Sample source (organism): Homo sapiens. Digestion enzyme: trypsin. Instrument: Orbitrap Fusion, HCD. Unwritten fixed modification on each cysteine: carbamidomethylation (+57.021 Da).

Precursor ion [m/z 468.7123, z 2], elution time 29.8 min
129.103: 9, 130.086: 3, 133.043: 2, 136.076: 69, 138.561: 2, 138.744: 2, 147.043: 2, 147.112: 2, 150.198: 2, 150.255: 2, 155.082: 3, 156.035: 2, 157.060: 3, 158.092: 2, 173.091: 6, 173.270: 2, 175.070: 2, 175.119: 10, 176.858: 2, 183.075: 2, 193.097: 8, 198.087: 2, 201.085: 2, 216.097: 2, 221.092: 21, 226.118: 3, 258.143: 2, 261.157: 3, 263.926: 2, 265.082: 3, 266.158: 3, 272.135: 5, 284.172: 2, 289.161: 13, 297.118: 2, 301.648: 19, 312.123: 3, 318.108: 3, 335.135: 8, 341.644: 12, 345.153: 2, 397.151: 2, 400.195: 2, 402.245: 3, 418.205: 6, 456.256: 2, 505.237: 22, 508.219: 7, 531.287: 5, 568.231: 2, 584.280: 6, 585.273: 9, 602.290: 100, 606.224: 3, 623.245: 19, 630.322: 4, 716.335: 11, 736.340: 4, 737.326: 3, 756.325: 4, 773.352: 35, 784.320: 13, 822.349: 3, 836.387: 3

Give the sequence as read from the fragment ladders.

Charge 2+ and m/z 468.7123 put the neutral mass of the precursor at 935.410 Da.

y series, reading in from the C-terminus, initial value water plus a proton (19.018):
y1 175.119: +156.101 = R
y2 289.161: +114.042 = N
y3 418.205: +129.044 = E
y4 505.237: +87.032 = S
y5 602.290: +97.053 = P
y6 716.335: +114.045 = N
y7 773.352: +57.017 = G
The gap from the last y ion to the whole peptide (MH+) is 163.07, which corresponds to Y

Here is the b series, read from the N-terminus and starting from a proton (1.007):
b2 221.092: +220.085 = possibly G + Y (order not shown)
b3 335.135: +114.043 = N

The match is the peptide YGNPSENR. Its calculated mass is 935.410 Da.

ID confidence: secure, 99%
Fragment ions: 175.119 y1 +R, 289.161 y2 +N, 418.205 y3 +E, 505.237 y4 +S, 602.290 y5 +P, 301.648 y5++, 716.335 y6 +N, 773.352 y7 +G, 221.092 b2 +YG, 335.135 b3 +N, 158.092 y1-NH3, 272.135 y2-NH3, 400.195 y3-H2O, 584.280 y5-H2O, 756.325 y7-NH3, 318.108 b3-NH3, 193.097 a2, 136.076 Imm-Y